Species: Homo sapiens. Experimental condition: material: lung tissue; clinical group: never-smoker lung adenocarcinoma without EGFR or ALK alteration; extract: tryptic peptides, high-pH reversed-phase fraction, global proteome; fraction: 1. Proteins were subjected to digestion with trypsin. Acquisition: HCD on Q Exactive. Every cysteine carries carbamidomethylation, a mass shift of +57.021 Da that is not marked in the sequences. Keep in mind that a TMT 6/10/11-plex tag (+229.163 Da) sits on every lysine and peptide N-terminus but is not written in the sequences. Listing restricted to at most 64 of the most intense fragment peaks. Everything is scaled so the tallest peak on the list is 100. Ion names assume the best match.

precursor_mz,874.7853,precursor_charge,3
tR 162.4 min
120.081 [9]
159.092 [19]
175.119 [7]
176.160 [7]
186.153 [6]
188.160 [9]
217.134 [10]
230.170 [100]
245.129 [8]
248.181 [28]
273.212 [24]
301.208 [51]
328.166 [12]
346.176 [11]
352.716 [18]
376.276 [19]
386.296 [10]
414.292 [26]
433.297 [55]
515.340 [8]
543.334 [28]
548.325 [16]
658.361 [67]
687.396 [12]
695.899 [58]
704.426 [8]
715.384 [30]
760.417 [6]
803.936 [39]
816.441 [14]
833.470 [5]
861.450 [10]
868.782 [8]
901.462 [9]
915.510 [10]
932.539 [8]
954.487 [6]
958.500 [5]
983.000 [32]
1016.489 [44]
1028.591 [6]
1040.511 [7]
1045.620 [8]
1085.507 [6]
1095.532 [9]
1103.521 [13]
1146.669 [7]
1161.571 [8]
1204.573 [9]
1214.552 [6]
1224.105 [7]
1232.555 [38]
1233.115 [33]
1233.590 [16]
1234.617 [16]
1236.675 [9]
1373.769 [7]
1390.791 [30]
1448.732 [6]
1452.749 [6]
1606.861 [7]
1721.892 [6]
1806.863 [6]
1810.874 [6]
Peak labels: 120.081 imm(F) | 159.092 imm(W) | 217.134 internal PF-CO | 230.170 cleaved tag | 245.129 internal PF | 273.212 a1 | 301.208 b1 | 328.166 internal PFT-H2O | 346.176 internal PFT | 352.716 y4++ | 376.276 y1 | 386.296 a2 | 414.292 b2 | 433.297 y2 | 515.340 a3 | 543.334 b3 | 548.325 y3 | 658.361 b4 | 687.396 y4-NH3 | 695.899 y10++ | 704.426 y4 | 715.384 b5 | 760.417 y11++ | 803.936 y12++ | 816.441 y5-NH3 | 833.470 y5 | 861.450 y13++ | 868.782 p-H2O+++ | 901.462 b6 | 915.510 y6-NH3 | 932.539 y6 | 954.487 y14++ | 983.000 y15++ | 1016.489 b7 | 1028.591 y7-NH3 | 1040.511 y16++ | 1045.620 y7 | 1085.507 b8-H2O | 1095.532 b17++ | 1103.521 b8 | 1146.669 y8 | 1161.571 y18++ | 1204.573 a9 | 1214.552 b9-H2O | 1232.555 b9 | 1373.769 y10-NH3 | 1390.791 y10 | 1606.861 y12 | 1721.892 y13
Best match: ALEDGWDSEPFTLVERDGK (firm)
Formula: C111[13C]8H182N26[15N]2O38
Monoisotopic mass: 2621.3379 Da
Mass error: -1.5 ppm
Matched intensity: 85%
Bonds covered: 17 of 18
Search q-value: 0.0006
From protein: Cytosolic non-specific dipeptidase (CNDP2, Q96KP4)
Protein positions: 106-124